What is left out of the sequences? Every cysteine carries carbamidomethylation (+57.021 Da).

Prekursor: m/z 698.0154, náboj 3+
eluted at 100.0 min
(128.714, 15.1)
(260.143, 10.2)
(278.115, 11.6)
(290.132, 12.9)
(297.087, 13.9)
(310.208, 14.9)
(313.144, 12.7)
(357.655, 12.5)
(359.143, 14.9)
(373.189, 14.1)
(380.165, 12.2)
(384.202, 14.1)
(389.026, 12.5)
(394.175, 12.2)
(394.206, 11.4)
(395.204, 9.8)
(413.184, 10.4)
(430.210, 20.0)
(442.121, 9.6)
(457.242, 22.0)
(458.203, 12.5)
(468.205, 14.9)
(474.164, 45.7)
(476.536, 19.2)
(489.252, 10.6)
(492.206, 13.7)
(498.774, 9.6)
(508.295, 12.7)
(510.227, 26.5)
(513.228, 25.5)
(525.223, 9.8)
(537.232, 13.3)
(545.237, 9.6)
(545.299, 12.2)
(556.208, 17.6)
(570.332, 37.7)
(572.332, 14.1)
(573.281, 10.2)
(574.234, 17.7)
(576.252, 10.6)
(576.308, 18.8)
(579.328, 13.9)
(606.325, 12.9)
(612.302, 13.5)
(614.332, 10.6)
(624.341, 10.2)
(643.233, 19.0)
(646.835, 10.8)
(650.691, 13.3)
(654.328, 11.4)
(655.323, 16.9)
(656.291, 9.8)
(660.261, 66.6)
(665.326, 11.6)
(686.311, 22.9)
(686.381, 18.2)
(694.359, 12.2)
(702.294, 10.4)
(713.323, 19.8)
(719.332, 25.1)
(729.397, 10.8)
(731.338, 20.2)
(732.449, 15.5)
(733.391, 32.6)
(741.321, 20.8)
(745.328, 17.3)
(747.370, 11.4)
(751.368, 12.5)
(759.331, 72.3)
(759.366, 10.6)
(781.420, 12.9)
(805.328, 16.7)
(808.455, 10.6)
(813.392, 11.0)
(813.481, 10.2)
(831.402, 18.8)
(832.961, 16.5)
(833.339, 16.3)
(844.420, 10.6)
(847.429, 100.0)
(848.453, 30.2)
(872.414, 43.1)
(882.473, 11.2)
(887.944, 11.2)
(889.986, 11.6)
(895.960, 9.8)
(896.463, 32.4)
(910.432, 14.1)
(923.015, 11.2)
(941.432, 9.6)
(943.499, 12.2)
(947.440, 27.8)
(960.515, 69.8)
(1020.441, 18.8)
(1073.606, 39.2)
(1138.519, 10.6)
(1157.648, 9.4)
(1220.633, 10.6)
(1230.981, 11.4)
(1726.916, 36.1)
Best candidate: SVDPNM(ox)VLM(ox)LLNYLYFK - near certain, 99%
Molecular formula: C97H150N20O27S2; Calculated monoisotopic mass: 2091.0421 Da; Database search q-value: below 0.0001; Precursor neutral mass: 2091.024 Da
Marked peaks: 457.242 y3+, 570.332 y4+, 733.391 y5+, 847.429 y6+, 960.515 y7+, 1073.606 y8+, 1220.633 y9+, 895.960 y14++, 513.228 b5+, 660.261 b6+, 759.331 b7+, 872.414 b8+, 1726.916 y14-CH4SO+, 643.233 b6-NH3+, 741.321 b7-H2O+, 731.338 a7+, 844.420 a8+, 458.203 internal PNM(ox)V, 474.164 internal DPNM(ox)

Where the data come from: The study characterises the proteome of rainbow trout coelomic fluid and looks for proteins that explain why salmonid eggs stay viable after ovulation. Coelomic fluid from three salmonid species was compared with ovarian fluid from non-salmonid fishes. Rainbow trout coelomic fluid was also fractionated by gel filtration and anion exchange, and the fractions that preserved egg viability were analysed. The proteins had been digested by trypsin. Note that the instrument was timsTOF Pro.